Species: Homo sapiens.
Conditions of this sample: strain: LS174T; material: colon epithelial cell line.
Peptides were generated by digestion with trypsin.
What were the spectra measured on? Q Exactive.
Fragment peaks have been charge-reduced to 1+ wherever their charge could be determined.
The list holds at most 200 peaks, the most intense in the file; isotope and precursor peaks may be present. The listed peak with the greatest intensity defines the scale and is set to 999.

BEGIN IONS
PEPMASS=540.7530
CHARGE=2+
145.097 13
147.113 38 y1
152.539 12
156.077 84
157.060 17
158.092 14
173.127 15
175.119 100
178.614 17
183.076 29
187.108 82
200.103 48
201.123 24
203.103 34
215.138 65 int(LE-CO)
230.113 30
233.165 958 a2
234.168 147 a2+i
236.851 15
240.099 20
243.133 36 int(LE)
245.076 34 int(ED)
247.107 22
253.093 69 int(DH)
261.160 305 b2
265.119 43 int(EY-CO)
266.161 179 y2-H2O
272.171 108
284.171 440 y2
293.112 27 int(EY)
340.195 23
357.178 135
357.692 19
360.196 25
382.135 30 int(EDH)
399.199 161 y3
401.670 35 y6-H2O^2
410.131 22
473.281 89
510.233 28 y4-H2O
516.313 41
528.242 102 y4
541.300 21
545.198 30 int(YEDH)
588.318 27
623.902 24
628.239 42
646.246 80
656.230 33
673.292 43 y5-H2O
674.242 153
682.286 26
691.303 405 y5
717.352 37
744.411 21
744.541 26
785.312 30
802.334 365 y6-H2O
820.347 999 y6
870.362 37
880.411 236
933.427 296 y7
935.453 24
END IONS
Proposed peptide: FLEYEDHK (near certain, 99%)
Elemental formula: C50H69N11O16
Precursor error: -0.9 ppm
Matched intensity: 72%
Bonds covered: 7 of 7
Peptide ends: one end was not made by the enzyme
Order taken from the database: none